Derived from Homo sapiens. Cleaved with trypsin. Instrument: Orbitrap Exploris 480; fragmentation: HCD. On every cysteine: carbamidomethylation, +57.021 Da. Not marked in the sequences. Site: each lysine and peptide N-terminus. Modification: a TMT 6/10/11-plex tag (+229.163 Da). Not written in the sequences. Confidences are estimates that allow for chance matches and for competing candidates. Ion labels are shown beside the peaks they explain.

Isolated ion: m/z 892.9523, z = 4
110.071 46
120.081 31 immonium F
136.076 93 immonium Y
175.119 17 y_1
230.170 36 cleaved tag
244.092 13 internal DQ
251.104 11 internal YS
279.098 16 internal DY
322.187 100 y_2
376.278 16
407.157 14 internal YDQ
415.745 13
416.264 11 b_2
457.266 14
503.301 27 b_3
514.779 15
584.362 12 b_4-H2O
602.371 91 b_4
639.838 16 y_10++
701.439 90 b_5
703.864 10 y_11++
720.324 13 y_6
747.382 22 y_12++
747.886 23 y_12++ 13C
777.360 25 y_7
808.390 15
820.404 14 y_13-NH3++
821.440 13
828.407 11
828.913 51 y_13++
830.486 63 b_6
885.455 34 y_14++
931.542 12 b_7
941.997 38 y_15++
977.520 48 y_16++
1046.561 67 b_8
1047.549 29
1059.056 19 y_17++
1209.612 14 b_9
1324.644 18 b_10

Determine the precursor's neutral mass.
3567.780 Da, found by subtracting 1.00728 from the m/z and multiplying the difference by 4.

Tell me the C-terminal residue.
Arginine, written R.

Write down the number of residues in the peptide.
28 residues in total.

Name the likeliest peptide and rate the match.
SVSVVETDYDQYALLYSQGSKGPGEDFR - secure, 99%

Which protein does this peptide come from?
Prostaglandin-H2 D-isomerase (PTGDS, P41222), residues 117 to 144.

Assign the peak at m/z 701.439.
That's b_5 at m/z 701.439, in other words the first 5 residues (SVSVV), charge 1+.